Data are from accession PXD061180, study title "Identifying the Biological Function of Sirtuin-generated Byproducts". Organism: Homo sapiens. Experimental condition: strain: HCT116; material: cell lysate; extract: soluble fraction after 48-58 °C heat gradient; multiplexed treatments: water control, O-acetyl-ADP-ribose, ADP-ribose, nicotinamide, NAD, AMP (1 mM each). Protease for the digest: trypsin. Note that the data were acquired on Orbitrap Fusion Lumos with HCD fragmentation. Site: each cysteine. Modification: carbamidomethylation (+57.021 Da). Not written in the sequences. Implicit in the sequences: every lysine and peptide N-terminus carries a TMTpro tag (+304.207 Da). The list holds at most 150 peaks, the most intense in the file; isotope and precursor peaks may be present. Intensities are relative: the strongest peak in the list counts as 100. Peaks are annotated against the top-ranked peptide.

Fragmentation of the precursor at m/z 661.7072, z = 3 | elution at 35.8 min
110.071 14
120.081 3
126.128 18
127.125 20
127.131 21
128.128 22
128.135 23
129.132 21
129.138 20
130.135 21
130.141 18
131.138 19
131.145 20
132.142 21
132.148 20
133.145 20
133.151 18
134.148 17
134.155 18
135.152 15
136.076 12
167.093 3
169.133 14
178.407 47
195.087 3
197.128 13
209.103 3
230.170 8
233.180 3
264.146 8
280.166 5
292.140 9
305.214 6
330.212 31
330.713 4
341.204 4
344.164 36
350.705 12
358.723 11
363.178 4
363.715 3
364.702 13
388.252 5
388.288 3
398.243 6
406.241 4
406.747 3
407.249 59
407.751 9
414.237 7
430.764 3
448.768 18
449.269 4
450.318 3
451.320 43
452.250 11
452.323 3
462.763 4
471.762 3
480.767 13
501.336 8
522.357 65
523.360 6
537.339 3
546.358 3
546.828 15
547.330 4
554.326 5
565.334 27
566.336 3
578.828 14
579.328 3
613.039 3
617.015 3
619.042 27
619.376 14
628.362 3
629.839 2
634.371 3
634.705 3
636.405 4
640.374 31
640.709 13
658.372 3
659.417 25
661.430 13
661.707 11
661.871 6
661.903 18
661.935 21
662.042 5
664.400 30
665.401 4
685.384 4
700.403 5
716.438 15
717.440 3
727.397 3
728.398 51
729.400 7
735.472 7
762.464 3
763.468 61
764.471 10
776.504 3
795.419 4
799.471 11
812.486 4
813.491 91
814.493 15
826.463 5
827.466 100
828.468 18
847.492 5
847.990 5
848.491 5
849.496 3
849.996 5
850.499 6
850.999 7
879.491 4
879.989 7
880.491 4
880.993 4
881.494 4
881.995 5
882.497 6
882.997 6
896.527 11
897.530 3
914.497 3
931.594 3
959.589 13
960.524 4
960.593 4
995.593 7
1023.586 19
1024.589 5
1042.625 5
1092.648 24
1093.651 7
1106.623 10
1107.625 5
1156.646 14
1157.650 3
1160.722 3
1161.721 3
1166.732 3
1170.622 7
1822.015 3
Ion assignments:
m/z 110.07: imm. H
m/z 126.13: tag reporter
m/z 127.13: tag reporter
m/z 127.13: tag reporter
m/z 128.13: tag reporter
m/z 128.14: tag reporter
m/z 129.13: tag reporter
m/z 129.14: tag reporter
m/z 130.14: tag reporter
m/z 130.14: tag reporter
m/z 131.14: tag reporter
m/z 131.15: tag reporter
m/z 132.14: tag reporter
m/z 132.15: tag reporter
m/z 133.15: tag reporter
m/z 133.15: tag reporter
m/z 134.15: tag reporter
m/z 134.16: tag reporter
m/z 135.15: tag reporter
m/z 136.08: imm. Y
m/z 167.09: int. GH-CO
m/z 169.13: int. VP-CO
m/z 195.09: int. GH
m/z 197.13: int. VP
m/z 209.10: int. HA
m/z 292.14: int. PGH
m/z 305.21: whole tag
m/z 330.21: y3^2
m/z 330.71: y3^2 iso1
m/z 344.16: int. PVM(+15.99)
m/z 358.72: y4^2
m/z 363.18: int. PGHA
m/z 407.25: y5^2
m/z 407.75: y5^2 iso1
m/z 448.77: y6-CH4SO^2
m/z 449.27: y6-CH4SO^2 iso1
m/z 451.32: y1
m/z 452.25: b1
m/z 452.32: y1 iso1
m/z 480.77: y6^2
m/z 501.34: b2-CH4SO
m/z 522.36: y2
m/z 523.36: y2 iso1
m/z 537.34: a2
m/z 546.83: y8-CH4SO^2
m/z 547.33: y8-CH4SO^2 iso1
m/z 565.33: b2
m/z 566.34: b2 iso1
m/z 578.83: y8^2
m/z 579.33: y8^2 iso1
m/z 628.36: y9^2
m/z 640.37: prec-CH4SO^3
m/z 640.71: prec-CH4SO^3 iso1
m/z 659.42: y3
m/z 661.71: prec^3
m/z 664.40: b3-CH4SO
m/z 665.40: b3-CH4SO iso1
m/z 700.40: a3
m/z 716.44: y4
m/z 717.44: y4 iso1
m/z 728.40: b3
m/z 729.40: b3 iso1
m/z 763.47: b4-CH4SO
m/z 764.47: b4-CH4SO iso1
m/z 799.47: a4
m/z 813.49: y5
m/z 814.49: y5 iso1
m/z 827.47: b4
m/z 828.47: b4 iso1
m/z 896.53: y6-CH4SO
m/z 897.53: y6-CH4SO iso1
m/z 959.59: b6-CH4SO
m/z 960.52: y6
m/z 960.59: b6-CH4SO iso1
m/z 995.59: a6
m/z 1023.59: b6
m/z 1024.59: b6 iso1
m/z 1092.65: y8-CH4SO
m/z 1093.65: y8-CH4SO iso1
m/z 1106.62: b7-CH4SO
m/z 1107.63: b7-CH4SO iso1
m/z 1156.65: y8
m/z 1157.65: y8 iso1
m/z 1170.62: b7
Candidates:
1) M(+15.99)LYVPVM(+15.99)PGHAK (0.99)
Modifications: oxidation on M1 and oxidation on M7
Elemental formula: C78[13C]14H149N17[15N]4O22S2
Explained intensity: 78%
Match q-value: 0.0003